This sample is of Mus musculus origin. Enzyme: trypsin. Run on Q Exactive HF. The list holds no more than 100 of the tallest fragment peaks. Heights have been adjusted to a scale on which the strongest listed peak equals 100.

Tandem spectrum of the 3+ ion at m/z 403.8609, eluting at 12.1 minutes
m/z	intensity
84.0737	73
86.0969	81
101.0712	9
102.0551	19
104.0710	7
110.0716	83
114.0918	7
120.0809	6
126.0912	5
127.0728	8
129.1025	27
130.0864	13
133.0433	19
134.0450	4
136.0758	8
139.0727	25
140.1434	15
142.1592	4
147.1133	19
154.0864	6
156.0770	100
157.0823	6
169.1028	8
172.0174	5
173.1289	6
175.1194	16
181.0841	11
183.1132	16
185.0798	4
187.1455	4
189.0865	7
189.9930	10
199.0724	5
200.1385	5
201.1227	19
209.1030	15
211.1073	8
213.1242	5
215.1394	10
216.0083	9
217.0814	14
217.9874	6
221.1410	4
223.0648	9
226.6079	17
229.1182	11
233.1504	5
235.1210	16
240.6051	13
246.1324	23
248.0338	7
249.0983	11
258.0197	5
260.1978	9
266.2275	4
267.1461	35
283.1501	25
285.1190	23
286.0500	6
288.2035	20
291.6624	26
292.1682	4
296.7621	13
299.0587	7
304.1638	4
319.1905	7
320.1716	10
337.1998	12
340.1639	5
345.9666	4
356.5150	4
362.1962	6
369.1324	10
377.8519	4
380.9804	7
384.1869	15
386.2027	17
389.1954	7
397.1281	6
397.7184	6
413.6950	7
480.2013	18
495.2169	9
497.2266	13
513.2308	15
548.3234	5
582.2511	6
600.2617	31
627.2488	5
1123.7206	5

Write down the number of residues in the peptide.
The peptide is 10 residues long.

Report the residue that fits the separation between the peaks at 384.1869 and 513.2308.
Delta = 129.0439; match: glutamate (E) (residue mass 129.0426).

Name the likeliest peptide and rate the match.
KAHC(+57.02)LSEVEH (99%)

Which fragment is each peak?
86.0969 -> immonium L/I | 102.0551 -> immonium E | 110.0716 -> immonium H | 133.0433 -> immonium C(cam) | 134.0450 -> immonium C(cam) isotope | 156.0770 -> y1 | 157.0823 -> y1 isotope | 169.1028 -> b3++ | 183.1132 -> b2-NH3 | 200.1385 -> b2 | 240.6051 -> b4-NH3++ | 285.1190 -> y2 | 319.1905 -> b3-H2O | 320.1716 -> b3-NH3 | 337.1998 -> b3 | 369.1324 -> int AHC(+57.02) | 384.1869 -> y3 | 413.6950 -> b7++ | 480.2013 -> b4-NH3 | 495.2169 -> y4-H2O | 497.2266 -> b4 | 513.2308 -> y4 | 582.2511 -> y5-H2O | 600.2617 -> y5

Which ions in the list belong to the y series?
y1, y2, y3, y4 and y5.

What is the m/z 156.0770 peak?
Assignment for m/z 156.0770: y1, i.e. the last residue (H), charge 1+.